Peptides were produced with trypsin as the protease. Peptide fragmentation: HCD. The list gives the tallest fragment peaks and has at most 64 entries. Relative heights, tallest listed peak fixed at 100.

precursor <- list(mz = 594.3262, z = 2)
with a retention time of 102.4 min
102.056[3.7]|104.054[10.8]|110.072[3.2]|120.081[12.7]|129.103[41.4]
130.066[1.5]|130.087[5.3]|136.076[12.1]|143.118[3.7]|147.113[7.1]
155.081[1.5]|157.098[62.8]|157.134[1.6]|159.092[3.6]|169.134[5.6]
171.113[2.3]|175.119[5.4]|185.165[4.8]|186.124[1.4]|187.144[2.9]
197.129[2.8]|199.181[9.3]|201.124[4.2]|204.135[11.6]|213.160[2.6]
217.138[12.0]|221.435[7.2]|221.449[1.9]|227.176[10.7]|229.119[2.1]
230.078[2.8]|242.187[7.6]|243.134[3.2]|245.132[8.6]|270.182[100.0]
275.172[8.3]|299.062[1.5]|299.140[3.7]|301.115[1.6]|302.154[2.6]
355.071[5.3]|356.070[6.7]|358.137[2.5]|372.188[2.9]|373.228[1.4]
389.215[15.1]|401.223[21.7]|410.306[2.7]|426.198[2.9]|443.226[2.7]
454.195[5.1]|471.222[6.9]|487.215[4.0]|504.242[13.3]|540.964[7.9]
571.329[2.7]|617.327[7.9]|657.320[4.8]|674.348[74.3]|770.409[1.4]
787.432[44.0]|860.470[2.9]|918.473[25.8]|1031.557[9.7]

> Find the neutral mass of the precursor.
Mass (neutral) 1186.638 Da, computed as (m/z − 1.00728) × 2.

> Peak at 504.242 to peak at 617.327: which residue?
The match is leucine or isoleucine (L/I): gap 113.085, residue mass 113.084.

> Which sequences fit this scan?
[Carbamyl]-LLMLGLDNAGK (prob. 99%)

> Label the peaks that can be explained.
270.182 = b2 | 674.348 = y7 | 157.098 = b1 | 787.432 = y8 | 129.103 = a1 | 918.473 = y9 | 401.223 = b3 | 389.215 = y4 | 504.242 = y5 | 217.138 = int(LM-CO) | 204.135 = y2 | 104.054 = M immonium | 1031.557 = y10 | 245.132 = int(LM) | 275.172 = y3 | 617.327 = y6 | 242.187 = a2 | 147.113 = y1 | 130.087 = y1-NH3 | 657.320 = y7-NH3 | 201.124 = int(LD-CO) | 487.215 = y5-NH3 | 143.118 = int(LG-CO) | 372.188 = y4-NH3 | 230.078 = int(DN) | 571.329 = b5 | 302.154 = int(MLG) | 358.137 = int(DNAG) | 171.113 = int(LG) | 229.119 = int(LD) | 301.115 = int(DNA) | 770.409 = y8-NH3 | 186.124 = y2-H2O | 373.228 = a3

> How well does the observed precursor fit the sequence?
The computed m/z is 594.3263; the error is therefore -0.1 ppm.